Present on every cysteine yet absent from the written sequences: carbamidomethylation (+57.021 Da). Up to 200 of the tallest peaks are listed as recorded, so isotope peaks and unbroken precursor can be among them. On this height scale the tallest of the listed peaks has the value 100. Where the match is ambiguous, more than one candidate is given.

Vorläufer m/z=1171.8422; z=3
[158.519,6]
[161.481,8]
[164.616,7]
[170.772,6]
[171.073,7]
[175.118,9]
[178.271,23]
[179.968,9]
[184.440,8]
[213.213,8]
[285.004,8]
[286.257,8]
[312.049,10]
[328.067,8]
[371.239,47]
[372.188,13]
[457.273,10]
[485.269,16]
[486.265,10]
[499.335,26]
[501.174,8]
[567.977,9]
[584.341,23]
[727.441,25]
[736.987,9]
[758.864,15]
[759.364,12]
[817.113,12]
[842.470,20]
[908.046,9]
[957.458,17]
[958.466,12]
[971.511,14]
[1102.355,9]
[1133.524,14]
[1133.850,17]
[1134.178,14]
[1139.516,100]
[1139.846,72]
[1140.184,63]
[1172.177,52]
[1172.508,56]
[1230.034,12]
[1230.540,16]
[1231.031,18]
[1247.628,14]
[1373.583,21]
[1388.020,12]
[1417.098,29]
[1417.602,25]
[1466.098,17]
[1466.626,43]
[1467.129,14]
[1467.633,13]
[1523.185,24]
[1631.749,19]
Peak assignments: no ion series assigned
Putative peptide: unassigned
Observed mass: 3512.505 Da

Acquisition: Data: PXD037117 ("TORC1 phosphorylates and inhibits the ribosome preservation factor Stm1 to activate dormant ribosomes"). Species listed for the study: Saccharomyces cerevisiae and Homo sapiens. Sample details: extract: phosphopeptides (Fe(III)-IMAC enrichment). Acquisition was done on Orbitrap Fusion Lumos.